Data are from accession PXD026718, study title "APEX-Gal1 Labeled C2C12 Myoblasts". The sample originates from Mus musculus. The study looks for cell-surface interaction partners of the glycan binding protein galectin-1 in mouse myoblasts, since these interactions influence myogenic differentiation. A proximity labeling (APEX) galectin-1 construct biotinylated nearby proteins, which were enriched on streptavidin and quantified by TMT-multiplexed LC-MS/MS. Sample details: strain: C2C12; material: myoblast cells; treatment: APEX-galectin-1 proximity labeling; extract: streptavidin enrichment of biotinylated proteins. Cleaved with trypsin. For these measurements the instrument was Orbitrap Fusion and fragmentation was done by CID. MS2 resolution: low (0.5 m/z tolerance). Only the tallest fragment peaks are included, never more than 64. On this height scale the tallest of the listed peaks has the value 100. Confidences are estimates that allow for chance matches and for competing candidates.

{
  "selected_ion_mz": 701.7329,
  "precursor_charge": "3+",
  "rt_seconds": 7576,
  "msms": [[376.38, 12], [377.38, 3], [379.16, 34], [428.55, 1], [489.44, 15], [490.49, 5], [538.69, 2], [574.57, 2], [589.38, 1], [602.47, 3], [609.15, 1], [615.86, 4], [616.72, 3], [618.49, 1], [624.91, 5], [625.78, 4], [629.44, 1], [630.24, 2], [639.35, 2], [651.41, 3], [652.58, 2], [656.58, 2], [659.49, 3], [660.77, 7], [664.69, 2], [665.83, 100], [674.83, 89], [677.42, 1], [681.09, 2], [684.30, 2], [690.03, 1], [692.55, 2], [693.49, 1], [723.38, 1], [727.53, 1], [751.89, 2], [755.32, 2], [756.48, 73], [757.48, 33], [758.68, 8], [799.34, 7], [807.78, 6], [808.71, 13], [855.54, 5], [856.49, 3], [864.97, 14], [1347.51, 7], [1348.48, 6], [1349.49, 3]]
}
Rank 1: ARPGEITGYMATVPGLLK[+229.1629] - almost certain
Modified residues: a TMT 6/10/11-plex tag on K18; Molecular formula: C92[13C]4H160N23[15N]O26S; Precursor error: +0.4 ppm; Intensity explained: 78%; Bonds covered: 7 of 17; Source protein: Myeloid-associated differentiation marker (Myadm, O35682); Observed mass: 2102.177 Da
Annotation:
ion	m/z
y1	376.38
y2	489.44
y3	602.47
y4	659.49
y5	756.48
y5^2+	379.16
b11^2+	574.57
b12^2+	624.91
b13	1347.51
b13^2+	674.83
b12-18^2+	615.86
b13-18^2+ or b13-17^2+	665.83
y1 isotope	377.38
y2 isotope	490.49
y5 isotope	757.48
b13 isotope	1348.48